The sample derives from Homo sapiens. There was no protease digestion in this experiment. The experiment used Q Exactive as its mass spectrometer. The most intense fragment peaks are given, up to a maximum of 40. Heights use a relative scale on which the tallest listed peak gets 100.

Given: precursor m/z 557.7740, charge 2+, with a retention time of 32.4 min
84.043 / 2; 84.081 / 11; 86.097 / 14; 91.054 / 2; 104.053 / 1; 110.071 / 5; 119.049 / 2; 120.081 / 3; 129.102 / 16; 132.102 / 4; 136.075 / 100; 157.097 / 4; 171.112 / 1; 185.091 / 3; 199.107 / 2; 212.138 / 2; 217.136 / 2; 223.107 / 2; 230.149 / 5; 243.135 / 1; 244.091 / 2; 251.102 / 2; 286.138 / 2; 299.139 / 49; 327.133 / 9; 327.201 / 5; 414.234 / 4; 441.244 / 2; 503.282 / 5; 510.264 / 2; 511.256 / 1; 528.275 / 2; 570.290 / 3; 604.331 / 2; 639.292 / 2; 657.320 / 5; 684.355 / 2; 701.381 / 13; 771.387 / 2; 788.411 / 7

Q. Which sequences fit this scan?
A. YYSPTKNEI
Assignment confidence: 99%

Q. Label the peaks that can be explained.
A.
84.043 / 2 Imm-E-18; 84.081 / 11 Imm-K-17; 86.097 / 14 Imm-L/I; 91.054 / 2 ?; 104.053 / 1 ?; 110.071 / 5 ?; 119.049 / 2 ?; 120.081 / 3 ?; 129.102 / 16 ?; 132.102 / 4 y1; 136.075 / 100 Imm-Y; 157.097 / 4 internal-SP-28; 171.112 / 1 internal-PT-28; 185.091 / 3 internal-SP; 199.107 / 2 internal-PT; 212.138 / 2 internal-TK-18; 217.136 / 2 ?; 223.107 / 2 internal-YS-28; 230.149 / 5 internal-TK; 243.135 / 1 y2-18; 244.091 / 2 internal-NE; 251.102 / 2 internal-YS; 286.138 / 2 internal-SPT; 299.139 / 49 a2; 327.133 / 9 b2; 327.201 / 5 internal-PTK; 414.234 / 4 internal-SPTK; 441.244 / 2 internal-PTKN; 503.282 / 5 y4; 510.264 / 2 ?; 511.256 / 1 ?; 528.275 / 2 ?; 570.290 / 3 internal-PTKNE; 604.331 / 2 y5; 639.292 / 2 ?; 657.320 / 5 ?; 684.355 / 2 y6-17; 701.381 / 13 y6; 771.387 / 2 y7-17; 788.411 / 7 y7

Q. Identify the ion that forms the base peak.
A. The peak at m/z 136.075 is the ion Imm-Y, which here means the immonium ion of tyrosine.

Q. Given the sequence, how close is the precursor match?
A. Referenced to the computed m/z of 557.7744, the error is -0.7 ppm.

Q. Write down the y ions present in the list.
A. y1, y4, y5, y6 and y7.

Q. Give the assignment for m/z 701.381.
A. The peak at m/z 701.381 is y6: the last 6 residues (PTKNEI), charge 1+.